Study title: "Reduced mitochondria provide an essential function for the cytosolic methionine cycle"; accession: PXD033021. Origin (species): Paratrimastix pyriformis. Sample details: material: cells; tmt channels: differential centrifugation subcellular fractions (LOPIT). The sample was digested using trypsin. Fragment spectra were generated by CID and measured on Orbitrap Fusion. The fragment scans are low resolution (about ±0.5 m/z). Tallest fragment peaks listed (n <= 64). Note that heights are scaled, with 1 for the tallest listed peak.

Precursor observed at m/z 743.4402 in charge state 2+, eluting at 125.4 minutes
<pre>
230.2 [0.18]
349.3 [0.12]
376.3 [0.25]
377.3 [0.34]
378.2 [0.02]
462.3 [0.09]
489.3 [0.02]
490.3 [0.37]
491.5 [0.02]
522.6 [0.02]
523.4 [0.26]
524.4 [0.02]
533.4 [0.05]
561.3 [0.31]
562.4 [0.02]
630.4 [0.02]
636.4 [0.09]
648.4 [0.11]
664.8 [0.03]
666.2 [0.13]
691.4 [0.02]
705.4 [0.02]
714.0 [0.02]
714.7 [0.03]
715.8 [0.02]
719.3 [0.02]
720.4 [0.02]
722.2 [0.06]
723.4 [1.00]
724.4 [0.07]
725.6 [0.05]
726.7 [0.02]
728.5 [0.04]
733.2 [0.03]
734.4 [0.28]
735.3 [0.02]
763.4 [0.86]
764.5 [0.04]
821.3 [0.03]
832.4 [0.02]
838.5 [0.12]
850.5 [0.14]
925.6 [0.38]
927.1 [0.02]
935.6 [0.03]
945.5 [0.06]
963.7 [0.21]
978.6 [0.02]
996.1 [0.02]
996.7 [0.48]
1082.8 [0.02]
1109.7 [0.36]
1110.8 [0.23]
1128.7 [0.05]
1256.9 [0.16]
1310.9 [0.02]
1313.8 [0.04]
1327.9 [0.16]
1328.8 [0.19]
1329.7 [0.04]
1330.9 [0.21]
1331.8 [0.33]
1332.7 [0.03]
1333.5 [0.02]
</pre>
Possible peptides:
  [+229.1629]-FLASDSLFK[+229.1629], probability 99%
Elemental formula: C65[13C]8H114N12[15N]2O18 | Precursor error: +0.9 ppm | Source protein: 60S ribosomal protein L10a (PAPYR_5675, A0ABQ8UKK6) | Protein positions: 114-122 | Species: Paratrimastix pyriformis | Precursor neutral mass: 1484.866 Da | Specificity: one end was not made by the enzyme | Stretches of unproven order: none
Labelled peaks: 723.4 y4; 763.4 b5; 996.7 y7; 925.6 y6; 490.3 b2; 1109.7 y8; 377.3 b1; 561.3 b3; 734.4 precursor-H2O²⁺; 523.4 y2; 376.3 y1; 1110.8 y8 iso1; 963.7 b7; 850.5 b6; 838.5 y5; 349.3 a1; 648.4 b4; 636.4 y3; 462.3 a2; 724.4 y4 iso1; 945.5 b7-H2O; 533.4 a3; 764.5 b5 iso1; 935.6 a7; 705.4 y4-H2O; 491.5 b2 iso1; 832.4 b6-H2O; 378.2 b1 iso1; 630.4 b4-H2O; 562.4 b3 iso1; 524.4 y2 iso1; 978.6 y7-H2O